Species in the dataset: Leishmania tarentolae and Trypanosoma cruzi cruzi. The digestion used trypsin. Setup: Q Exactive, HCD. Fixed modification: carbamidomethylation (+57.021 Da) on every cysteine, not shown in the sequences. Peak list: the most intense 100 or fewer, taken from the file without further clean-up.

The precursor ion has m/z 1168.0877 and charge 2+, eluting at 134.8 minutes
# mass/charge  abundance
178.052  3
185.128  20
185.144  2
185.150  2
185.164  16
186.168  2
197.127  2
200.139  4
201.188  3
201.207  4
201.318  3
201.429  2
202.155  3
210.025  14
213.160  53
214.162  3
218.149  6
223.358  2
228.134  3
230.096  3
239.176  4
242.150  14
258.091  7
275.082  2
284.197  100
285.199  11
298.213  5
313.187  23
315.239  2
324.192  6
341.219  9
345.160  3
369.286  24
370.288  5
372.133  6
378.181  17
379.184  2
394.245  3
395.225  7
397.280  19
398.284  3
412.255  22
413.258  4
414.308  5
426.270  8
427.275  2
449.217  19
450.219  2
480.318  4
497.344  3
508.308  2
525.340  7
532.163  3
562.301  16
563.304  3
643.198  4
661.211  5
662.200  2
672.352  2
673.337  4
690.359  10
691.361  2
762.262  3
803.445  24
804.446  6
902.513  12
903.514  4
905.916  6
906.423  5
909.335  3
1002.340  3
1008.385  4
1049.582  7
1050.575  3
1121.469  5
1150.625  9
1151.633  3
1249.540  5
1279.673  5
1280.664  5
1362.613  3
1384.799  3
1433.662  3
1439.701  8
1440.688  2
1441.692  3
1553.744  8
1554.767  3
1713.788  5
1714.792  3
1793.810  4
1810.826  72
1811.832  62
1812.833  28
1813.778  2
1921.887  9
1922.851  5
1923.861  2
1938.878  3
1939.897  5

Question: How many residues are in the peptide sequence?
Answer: 20 residues.

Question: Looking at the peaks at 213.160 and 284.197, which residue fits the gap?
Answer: The interval measures 71.037 and matches alanine (A), residue mass 71.037.

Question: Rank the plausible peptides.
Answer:
#1 VLAIQPCNCETFVLQLACAK: 99%

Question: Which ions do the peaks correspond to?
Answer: 185.13 is internal LA, 185.16 is a2+, 186.17 is a2+ isotope, 200.14 is y2-H2O+, 213.16 is b2+, 214.16 is b2+ isotope, 218.15 is y2+, 230.10 is internal PC-CO, 242.15 is internal IQ, 258.09 is internal PC, 275.08 is internal CN, 284.20 is b3+, 285.20 is b3+ isotope, 298.21 is internal LAI, 313.19 is internal AIQ, 341.22 is internal VLQ, 345.16 is internal LAC, 369.29 is a4+, 370.29 is a4+ isotope, 372.13 is internal PCN, 378.18 is y3+, 379.18 is y3+ isotope, 397.28 is b4+, 398.28 is b4+ isotope, 426.27 is internal LAIQ, 427.28 is internal LAIQ isotope, 449.22 is y4+, 450.22 is y4+ isotope, 497.34 is a5+, 508.31 is b5-NH3+, 525.34 is b5+, 532.16 is internal PCNC, 562.30 is y5+, 563.30 is y5+ isotope, 661.21 is internal PCNCE, 673.34 is y6-NH3+, 690.36 is y6+, 691.36 is y6+ isotope, 803.45 is y7+, 804.45 is y7+ isotope, 902.51 is y8+, 903.51 is y8+ isotope, 905.92 is y15++, 906.42 is y15++ isotope, 1049.58 is y9+, 1150.63 is y10+, 1151.63 is y10+ isotope, 1279.67 is y11+, 1433.66 is b12+, 1439.70 is y12+, 1553.74 is y13+, 1713.79 is y14+, 1714.79 is y14+ isotope, 1793.81 is y15-NH3+, 1810.83 is y15+, 1811.83 is y15+ isotope, 1812.83 is y15+ 2nd isotope, 1938.88 is y16+, 1939.90 is y16+ isotope

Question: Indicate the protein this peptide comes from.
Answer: AMP-dependent synthetase/ligase domain-containing protein (LtaPh_3006500, A0A640KM09, Leishmania tarentolae), residues 120 to 139; number of other genes with the same peptide: 1.

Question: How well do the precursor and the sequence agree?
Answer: That is an error of +3.2 ppm, since the calculated m/z is 1168.0840.

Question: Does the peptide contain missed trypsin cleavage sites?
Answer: Zero.